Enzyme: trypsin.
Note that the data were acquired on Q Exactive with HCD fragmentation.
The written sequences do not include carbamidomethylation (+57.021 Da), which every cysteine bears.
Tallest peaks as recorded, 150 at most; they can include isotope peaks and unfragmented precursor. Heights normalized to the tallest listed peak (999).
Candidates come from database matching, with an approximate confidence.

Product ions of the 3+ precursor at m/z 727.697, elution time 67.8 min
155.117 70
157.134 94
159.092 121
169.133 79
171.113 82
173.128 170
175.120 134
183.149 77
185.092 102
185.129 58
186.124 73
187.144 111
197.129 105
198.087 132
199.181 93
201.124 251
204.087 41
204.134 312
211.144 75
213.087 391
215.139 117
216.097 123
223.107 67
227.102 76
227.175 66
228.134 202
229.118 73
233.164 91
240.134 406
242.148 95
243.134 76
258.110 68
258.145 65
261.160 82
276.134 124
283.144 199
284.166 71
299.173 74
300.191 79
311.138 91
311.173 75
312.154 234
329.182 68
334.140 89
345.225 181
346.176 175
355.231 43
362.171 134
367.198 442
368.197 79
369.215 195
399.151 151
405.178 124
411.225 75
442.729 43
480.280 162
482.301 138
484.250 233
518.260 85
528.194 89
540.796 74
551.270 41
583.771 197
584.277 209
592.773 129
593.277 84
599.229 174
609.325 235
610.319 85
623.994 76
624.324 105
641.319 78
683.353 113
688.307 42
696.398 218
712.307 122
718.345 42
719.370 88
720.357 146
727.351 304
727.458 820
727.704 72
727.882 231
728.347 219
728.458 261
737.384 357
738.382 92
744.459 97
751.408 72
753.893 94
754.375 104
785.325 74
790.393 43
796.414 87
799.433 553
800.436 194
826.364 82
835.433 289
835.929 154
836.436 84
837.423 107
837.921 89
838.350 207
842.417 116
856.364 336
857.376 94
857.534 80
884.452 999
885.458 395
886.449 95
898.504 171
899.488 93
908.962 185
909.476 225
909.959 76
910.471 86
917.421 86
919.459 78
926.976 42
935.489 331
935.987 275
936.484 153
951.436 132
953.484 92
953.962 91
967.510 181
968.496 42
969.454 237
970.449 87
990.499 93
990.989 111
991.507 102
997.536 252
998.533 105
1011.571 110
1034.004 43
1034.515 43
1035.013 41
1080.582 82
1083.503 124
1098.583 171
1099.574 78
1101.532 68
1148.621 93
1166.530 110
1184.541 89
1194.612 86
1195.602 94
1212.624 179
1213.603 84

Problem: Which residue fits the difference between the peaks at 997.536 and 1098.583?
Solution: The residue matching the gap of 101.047 is threonine (T), residue mass 101.048.

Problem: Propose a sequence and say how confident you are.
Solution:
1. EKPEGDEAINTLFQEIYGK: confident

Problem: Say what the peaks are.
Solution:
* 186.124 = y2-H2O
* 204.134 = y2
* 240.134 = b2-H2O
* 258.145 = b2
* 299.173 = int. AIN
* 311.173 = int. INT-H2O
* 329.182 = int. INT
* 367.198 = y3
* 399.151 = int. PEGD
* 405.178 = int. FQE
* 442.729 = y7++
* 480.280 = y4
* 518.260 = int. LFQE
* 528.194 = int. PEGDE
* 540.796 = y9-H2O++
* 583.771 = b11-H2O++
* 584.277 = b11-H2O++ M+1
* 592.773 = b11++
* 593.277 = b11++ M+1
* 599.229 = int. PEGDEA
* 609.325 = y5
* 719.370 = y6-H2O
* 720.357 = y6-NH3
* 737.384 = y6
* 738.382 = y6 M+1
* 785.325 = b7
* 838.350 = b8-H2O
* 856.364 = b8
* 884.452 = y7
* 885.458 = y7 M+1
* 951.436 = b9-H2O
* 953.962 = y17-NH3++
* 969.454 = b9
* 970.449 = b9 M+1
* 997.536 = y8
* 998.533 = y8 M+1
* 1080.582 = y9-H2O
* 1083.503 = b10
* 1098.583 = y9
* 1166.530 = b11-H2O
* 1184.541 = b11
* 1194.612 = y10-H2O
* 1195.602 = y10-NH3
* 1212.624 = y10